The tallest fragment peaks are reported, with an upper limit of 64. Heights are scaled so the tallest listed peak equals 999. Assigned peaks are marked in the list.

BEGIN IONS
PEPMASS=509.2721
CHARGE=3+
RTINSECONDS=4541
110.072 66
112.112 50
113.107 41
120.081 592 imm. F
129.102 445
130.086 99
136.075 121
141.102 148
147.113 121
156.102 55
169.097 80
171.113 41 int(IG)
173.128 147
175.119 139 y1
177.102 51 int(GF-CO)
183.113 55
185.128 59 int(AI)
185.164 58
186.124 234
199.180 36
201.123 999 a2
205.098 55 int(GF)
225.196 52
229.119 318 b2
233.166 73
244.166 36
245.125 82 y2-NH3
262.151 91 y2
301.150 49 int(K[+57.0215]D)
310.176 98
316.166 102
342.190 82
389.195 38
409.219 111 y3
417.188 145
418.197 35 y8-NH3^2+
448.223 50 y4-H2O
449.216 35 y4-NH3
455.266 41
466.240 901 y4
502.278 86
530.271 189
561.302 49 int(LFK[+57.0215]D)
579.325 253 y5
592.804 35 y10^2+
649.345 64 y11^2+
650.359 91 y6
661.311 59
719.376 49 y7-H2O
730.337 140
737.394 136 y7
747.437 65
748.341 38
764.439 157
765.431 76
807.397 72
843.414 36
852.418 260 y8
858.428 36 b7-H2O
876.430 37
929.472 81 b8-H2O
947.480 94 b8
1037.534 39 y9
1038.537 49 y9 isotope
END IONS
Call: DLLFK[+57.0215]DSAIGFSR
Confidence: 0.90
Competing matches: none found
Modified residues: carbamidomethylation on K5
Formula: C69H108N18O21
Calculated mass: 1524.7936 Da
Precursor error: +0.5 ppm
Share of listed intensity explained: 59%
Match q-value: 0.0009
Protein: Lactotransferrin (LTF, P02788)
Organism: Homo sapiens

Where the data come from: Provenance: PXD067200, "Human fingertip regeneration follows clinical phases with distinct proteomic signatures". Source organism: Homo sapiens. Proteolysis: trypsin. These spectra were measured on Q Exactive HF.